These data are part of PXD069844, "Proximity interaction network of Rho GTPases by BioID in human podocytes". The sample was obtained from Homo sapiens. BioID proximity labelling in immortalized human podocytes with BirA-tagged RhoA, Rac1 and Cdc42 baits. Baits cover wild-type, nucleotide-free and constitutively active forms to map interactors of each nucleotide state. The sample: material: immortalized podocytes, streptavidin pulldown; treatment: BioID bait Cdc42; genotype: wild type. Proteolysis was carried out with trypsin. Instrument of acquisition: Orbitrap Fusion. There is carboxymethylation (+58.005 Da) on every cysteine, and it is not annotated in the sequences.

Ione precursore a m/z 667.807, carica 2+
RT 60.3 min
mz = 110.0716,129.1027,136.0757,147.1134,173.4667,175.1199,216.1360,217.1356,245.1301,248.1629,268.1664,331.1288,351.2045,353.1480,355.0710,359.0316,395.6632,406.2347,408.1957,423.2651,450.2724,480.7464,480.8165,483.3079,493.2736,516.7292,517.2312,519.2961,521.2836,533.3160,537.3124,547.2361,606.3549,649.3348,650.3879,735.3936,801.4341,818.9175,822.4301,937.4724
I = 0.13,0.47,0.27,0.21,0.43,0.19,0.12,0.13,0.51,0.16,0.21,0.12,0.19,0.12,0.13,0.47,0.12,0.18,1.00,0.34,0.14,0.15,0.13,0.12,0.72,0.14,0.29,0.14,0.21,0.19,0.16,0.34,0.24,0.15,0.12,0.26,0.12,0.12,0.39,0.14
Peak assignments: 147.11: y1 +K | 248.16: y2 +T | 406.23: y4 +SA | 493.27: y5 +S | 606.35: y6 +I | 735.39: y7 +E | 822.43: y8 +S | 129.10: y1-H2O
Proposed sequence: [Gln->pyro-Glu]-QATDNSEISSATK (confidence 0.90)
Elemental formula: C53H87N15O25 | Explained intensity: 27% | Bond coverage: 7 of 12 | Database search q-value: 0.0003 | From protein: Transcriptional regulator ATRX (ATRX, P46100) | Protein positions: 376-388 | Taxon: Homo sapiens | Observed mass: 1333.599 Da